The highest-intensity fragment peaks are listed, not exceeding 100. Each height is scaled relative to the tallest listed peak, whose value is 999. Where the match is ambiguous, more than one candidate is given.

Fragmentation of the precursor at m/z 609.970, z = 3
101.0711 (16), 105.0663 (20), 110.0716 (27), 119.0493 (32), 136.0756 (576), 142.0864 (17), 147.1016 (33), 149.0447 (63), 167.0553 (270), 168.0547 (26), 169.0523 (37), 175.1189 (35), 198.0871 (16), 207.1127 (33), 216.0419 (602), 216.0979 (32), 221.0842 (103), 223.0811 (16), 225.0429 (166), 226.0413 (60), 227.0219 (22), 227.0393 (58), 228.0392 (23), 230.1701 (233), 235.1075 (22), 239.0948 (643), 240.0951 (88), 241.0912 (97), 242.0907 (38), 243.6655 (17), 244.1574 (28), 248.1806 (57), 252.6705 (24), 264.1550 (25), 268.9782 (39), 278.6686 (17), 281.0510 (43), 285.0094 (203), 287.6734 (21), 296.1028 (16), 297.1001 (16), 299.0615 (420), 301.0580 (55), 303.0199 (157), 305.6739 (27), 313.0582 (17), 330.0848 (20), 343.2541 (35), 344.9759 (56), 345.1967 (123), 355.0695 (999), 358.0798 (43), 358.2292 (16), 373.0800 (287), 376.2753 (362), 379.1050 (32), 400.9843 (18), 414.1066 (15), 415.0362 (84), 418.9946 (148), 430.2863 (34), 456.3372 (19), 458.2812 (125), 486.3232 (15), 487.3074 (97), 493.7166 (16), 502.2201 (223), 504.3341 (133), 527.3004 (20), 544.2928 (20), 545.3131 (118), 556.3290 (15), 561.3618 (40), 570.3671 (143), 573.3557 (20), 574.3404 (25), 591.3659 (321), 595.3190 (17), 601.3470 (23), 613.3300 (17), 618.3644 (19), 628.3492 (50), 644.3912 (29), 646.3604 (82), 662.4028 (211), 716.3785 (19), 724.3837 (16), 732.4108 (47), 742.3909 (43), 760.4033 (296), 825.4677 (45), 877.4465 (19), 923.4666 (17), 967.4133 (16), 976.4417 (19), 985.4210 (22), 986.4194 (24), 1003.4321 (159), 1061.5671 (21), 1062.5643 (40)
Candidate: [TMT6plex]-DISTNY[Phospho]YASQK[TMT6plex]
Match confidence: 0.99
Mods: a TMT 6/10/11-plex tag on the N-terminus, phosphorylation on Y6 and a TMT 6/10/11-plex tag on K11 | Elemental formula: C72[13C]8H125N16[15N]2O28P | Calculated monoisotopic mass: 1826.8857 Da | Intensity explained: 41%
Peak annotations: y1 at 376.2753; y2 at 504.3341; y2^2 at 252.6705; y3 at 591.3659; y4 at 662.4028; y5 at 825.4677; b1 at 345.1967; b2 at 458.2812; b3 at 545.3131; b4 at 646.3604; b5 at 760.4033; b6 at 1003.4321; y2-H2O at 486.3232; y2-NH3 at 487.3074; y2-NH3^2 at 244.1574; y3-H2O at 573.3557; y3-NH3 at 574.3404; y3-NH3^2 at 287.6734; y4-H2O at 644.3912; b3-H2O at 527.3004; b4-H2O at 628.3492; b5-H2O at 742.3909; b6-H2O at 985.4210; a2 at 430.2863; a4 at 618.3644; a5 at 732.4108; imm. Q at 101.0711; imm. Y at 136.0756; imm. Y(ph) at 216.0419; intact tag at 230.1701; b6-H2O+i at 986.4194

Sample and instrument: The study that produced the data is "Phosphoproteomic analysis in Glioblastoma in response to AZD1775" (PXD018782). Organism: Homo sapiens. Sample details: strain: patient-derived xenograft line GBM84; material: glioblastoma xenograft tumour tissue; health: glioblastoma; method: TMT6plex labelling. Digest: trypsin. Frag. method: HCD.